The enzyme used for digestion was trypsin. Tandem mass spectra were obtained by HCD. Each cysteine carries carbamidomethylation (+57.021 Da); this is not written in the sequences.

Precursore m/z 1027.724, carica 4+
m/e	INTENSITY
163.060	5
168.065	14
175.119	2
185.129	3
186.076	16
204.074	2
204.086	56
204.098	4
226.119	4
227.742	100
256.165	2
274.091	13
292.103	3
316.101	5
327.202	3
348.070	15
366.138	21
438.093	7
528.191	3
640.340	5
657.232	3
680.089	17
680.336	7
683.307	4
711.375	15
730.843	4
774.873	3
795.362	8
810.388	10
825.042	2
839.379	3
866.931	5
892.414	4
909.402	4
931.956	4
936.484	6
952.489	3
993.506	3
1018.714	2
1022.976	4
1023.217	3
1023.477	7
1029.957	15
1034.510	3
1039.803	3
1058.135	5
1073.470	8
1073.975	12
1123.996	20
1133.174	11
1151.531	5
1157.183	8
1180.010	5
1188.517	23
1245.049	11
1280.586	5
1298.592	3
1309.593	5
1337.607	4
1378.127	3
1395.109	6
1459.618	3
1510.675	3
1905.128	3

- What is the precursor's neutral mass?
  From (m/z − 1.00728) × 4 we get 4106.867 Da.

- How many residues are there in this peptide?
  A total of 40 residues.

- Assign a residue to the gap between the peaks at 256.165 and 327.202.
  Observed 71.037, residue mass 71.037, matched to alanine (A).

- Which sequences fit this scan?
  LAAAQGQAPQGPTQDGGALETSPQEDEPRGEEPDMTSVSR, 99%

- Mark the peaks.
  175.12 y(1)
185.13 b(2)
256.17 b(3)
327.20 b(4)
640.34 b(7)
680.34 y(6)
711.38 b(8)
730.84 y(13)^2+
795.36 y(7)
892.41 y(8)
936.48 b(10)
993.51 b(11)
1023.22 parent-H2O^4+
1023.48 parent-NH3^4+
1029.96 y(18)^2+
1058.14 y(30)^3+
1073.47 y(19)^2+
1073.98 y(19)^2+ isotope
1124.00 y(20)^2+
1133.17 y(32)^3+
1180.01 y(21)-NH3^2+
1188.52 y(21)^2+
1245.05 y(22)^2+
1280.59 y(23)^2+
1337.61 y(25)^2+
1395.11 y(26)^2+

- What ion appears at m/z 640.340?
  m/z 640.340 represents b(7), namely the first 7 residues (LAAAQGQ), charge 1+.

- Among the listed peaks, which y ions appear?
  y1, y6, y7, y8, y13, y18, y19, y20, y21, y22, y23, y25, y26, y30 and y32.

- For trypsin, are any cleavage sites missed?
  n = 1; after R29.